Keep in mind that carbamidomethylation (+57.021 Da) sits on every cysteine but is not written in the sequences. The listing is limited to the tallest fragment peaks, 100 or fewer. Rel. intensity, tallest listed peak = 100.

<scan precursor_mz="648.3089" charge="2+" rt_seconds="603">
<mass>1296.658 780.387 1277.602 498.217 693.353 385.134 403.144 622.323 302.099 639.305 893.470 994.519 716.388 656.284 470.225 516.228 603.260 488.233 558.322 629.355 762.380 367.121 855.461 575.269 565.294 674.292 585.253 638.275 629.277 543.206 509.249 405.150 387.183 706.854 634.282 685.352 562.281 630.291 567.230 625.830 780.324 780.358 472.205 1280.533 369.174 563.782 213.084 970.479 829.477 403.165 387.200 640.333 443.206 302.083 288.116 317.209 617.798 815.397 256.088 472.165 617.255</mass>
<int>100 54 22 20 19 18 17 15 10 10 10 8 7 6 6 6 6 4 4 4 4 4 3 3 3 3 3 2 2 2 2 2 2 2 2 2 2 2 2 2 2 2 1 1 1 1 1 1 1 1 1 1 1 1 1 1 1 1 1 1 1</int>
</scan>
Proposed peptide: DGETISAGTM[Oxidation]VAK (high)
Modified residues: oxidation on M10
Monoisotopic mass: 1294.6075 Da
Error: -3.3 ppm
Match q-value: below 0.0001
Species: Akkermansia muciniphila
Residues whose order the peaks leave open: D1-G2, T9-K13
Annotation:
* 288.12 = int(GET)
* 302.10 = b3+
* 385.13 = b4-H2O+
* 403.14 = b4+
* 488.23 = a5+
* 498.22 = b5-H2O+
* 516.23 = b5+
* 558.32 = y6-CH4SO+
* 562.28 = y11++
* 565.29 = y5+
* 585.25 = b6-H2O+
* 603.26 = b6+
* 622.32 = y6+
* 629.36 = y7-CH4SO+
* 639.31 = p-H2O++
* 656.28 = b7-H2O+
* 674.29 = b7+
* 693.35 = y7+
* 716.39 = y8-CH4SO+
* 762.38 = y8-H2O+
* 780.39 = y8+
* 829.48 = y9-CH4SO+
* 893.47 = y9+
* 994.52 = y10+

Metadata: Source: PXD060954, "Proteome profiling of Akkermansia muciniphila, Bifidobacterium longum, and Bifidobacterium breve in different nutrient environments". This one is from Akkermansia muciniphila ATCC BAA-835. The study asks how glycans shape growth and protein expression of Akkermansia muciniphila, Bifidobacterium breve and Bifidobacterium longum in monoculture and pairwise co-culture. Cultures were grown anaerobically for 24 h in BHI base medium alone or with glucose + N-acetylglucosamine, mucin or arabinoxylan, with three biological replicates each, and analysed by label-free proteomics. Sample details: strain: ATCC BAA-835; treatment: monoculture; medium: BHI base medium; material: cell pellet; time: 24 h. Digestion enzyme: trypsin. The instrument in this experiment was timsTOF Pro.